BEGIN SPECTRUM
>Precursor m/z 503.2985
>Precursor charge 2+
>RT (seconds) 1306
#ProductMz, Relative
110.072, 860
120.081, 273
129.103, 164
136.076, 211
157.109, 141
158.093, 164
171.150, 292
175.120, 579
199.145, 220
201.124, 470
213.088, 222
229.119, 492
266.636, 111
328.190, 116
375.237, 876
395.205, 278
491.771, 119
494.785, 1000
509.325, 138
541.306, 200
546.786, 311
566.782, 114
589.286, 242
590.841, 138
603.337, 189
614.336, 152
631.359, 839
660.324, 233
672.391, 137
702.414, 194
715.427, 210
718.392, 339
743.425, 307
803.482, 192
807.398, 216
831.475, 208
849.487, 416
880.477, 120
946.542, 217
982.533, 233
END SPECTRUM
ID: RFVLDSLR, confident
Theoretical neutral mass: 1004.5767 Da
Precursor error: +5.7 ppm
Share of listed intensity explained: 54%
Bonds covered: 5 of 7
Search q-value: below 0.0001
From protein: Methyltransferase domain protein (DEACI_2052, A0A8S0XD67)
Species: Acididesulfobacillus acetoxydans
Residues the ladder does not order: V3-D5
What each peak is: y1 = 175.120, y3 = 375.237, y6 = 702.414, y7 = 849.487, b5 = 631.359, b6 = 718.392, b7 = 831.475, y1-H2O = 157.109, y1-NH3 = 158.093, b5-NH3 = 614.336, a7 = 803.482, precursor-NH3++ = 494.785, int SL = 201.124, int LD = 229.119, int VLD = 328.190, immonium F = 120.081
Another precursor seems to contribute: GRVPVYAHPDLFAGHYGR/4 at m/z 503.76, with y3 = 395.205, b5 = 509.325, y5 = 589.286, y6 = 660.324, b6 = 672.391, b7 = 743.425, y7 = 807.398, b8 = 880.477

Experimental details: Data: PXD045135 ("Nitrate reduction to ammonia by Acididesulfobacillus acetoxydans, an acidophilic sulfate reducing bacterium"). The biological material was derived from Acididesulfobacillus acetoxydans. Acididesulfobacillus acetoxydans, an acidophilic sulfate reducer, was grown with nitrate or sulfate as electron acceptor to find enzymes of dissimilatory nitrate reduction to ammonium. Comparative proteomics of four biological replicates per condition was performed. Conditions of this sample: strain: DSM 29876; material: cells; medium: anoxic basal medium with glycerol and yeast extract; time: mid-exponential phase; treatment: nitrate as electron acceptor (20 mM nitrate). Digestion enzyme: trypsin. The measurements used Orbitrap Exploris 480 as the mass spectrometer and HCD for fragmentation.